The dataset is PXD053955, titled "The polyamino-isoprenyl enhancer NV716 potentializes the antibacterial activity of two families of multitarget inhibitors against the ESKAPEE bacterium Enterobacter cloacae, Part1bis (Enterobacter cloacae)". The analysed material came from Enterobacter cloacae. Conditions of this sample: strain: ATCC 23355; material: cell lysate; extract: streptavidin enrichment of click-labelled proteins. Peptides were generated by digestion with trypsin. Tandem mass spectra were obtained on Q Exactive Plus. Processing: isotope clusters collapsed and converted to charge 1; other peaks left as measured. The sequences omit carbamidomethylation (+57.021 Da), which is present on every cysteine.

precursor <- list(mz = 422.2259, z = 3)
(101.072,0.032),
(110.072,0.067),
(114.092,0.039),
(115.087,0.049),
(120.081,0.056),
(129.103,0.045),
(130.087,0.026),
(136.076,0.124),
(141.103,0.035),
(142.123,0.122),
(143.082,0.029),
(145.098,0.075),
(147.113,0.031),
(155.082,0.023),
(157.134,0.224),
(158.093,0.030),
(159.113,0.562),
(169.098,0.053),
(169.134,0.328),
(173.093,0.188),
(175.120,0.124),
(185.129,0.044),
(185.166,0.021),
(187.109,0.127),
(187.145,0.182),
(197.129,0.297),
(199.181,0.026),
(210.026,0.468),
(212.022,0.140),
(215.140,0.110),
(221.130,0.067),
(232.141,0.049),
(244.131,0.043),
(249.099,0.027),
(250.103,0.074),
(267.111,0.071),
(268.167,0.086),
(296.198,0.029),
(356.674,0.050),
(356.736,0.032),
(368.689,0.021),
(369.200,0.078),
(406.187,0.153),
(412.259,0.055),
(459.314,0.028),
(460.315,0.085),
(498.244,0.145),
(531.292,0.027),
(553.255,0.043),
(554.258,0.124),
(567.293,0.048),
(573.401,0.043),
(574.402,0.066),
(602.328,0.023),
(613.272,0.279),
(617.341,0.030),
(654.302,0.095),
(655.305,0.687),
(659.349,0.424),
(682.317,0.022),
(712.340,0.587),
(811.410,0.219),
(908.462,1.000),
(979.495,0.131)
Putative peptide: ITAAPVVDEHGR - firm
Molecular formula: C54H89N17O18 | Monoisotopic mass: 1263.6571 Da | Mass error: -1.0 ppm | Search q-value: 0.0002 | Observed mass: 1263.656 Da
Peaks accounted for: y1 = 175.120, y2 = 232.141, y3 = 369.200, y4 = 498.244, y5 = 613.272, y6 = 712.340, y6^2 = 356.674, y7 = 811.410, y8 = 908.462, y9 = 979.495, b2 = 215.140, y1-17 = 158.093, y11-18^2 = 567.293, b2-18 = 197.129, b3-18 = 268.167, a2 = 187.145, internal AA-28 = 115.087, internal AP-28 = 141.103, internal AA = 143.082, internal TA-28 = 145.098, internal TA-18 = 155.082, internal AP = 169.098, internal TA = 173.093, internal TAA = 244.131, internal EH-18 = 249.099, internal EH = 267.111, internal PVV = 296.198, immonium H = 110.072